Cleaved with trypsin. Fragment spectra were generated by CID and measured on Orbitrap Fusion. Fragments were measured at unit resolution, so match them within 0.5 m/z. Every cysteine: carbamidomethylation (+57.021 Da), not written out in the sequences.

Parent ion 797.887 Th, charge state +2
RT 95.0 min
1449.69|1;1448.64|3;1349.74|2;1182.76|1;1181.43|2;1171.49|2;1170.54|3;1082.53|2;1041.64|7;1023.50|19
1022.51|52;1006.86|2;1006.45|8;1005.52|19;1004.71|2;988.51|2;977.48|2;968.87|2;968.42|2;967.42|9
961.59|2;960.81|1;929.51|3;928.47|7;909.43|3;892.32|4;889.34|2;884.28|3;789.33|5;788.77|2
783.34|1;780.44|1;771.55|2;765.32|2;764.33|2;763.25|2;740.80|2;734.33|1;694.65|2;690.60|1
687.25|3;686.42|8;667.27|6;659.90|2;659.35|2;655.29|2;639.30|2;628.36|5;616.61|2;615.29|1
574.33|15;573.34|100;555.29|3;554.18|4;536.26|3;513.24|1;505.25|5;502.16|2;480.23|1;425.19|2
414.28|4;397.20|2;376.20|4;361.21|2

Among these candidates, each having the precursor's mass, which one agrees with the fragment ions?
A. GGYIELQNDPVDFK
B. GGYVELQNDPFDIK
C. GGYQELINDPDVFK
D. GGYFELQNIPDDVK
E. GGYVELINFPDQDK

Chosen: D (GGYFELQNIPDDVK). Matched fragment ions of the b and y series: 3 for A, 5 for B, 3 for C, 15 for D and 4 for E.

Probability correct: 99%
Peak annotations: 573.34 = y5, 1022.51 = b9, 1005.52 = b9-NH3, 574.33 = y5 iso1, 1006.45 = b9-NH3 iso1, 686.42 = y6, 1041.64 = y9, 928.47 = y8, 667.27 = b6, 554.18 = b5, 892.32 = b8-NH3, 1448.64 = b13, 1170.54 = y10, 909.43 = b8, 687.25 = y6 iso1, 536.26 = b5-H2O, 929.51 = y8 iso1, 361.21 = y3, 1171.49 = y10 iso1, 1449.69 = b13 iso1